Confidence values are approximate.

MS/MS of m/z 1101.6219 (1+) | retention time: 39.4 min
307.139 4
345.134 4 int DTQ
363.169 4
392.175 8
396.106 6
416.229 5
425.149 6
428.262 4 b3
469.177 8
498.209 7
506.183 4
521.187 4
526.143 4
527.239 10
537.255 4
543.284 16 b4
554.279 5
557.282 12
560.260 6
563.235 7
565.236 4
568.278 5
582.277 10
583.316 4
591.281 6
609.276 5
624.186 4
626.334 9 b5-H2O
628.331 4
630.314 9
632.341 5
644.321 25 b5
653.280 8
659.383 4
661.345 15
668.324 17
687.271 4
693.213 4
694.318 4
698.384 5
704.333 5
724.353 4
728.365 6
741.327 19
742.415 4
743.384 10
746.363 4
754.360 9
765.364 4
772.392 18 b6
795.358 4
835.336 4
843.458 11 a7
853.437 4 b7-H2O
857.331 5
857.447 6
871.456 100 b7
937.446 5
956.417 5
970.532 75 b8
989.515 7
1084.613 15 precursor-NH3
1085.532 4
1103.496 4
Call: KWIDTQVVL, probability 0.60; KWLDTQVVL, probability 0.35
Observed mass: 1100.615 Da

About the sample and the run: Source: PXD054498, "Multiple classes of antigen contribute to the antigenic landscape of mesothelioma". Taxonomy: Homo sapiens. Experimental condition: material: pleural effusion cells; clinical group: epithelioid malignant pleural mesothelioma; extract: HLA class I peptides (W6/32 immunoprecipitation). Protease digestion: not performed. Instrument used: Bruker Daltonics timsTOF series.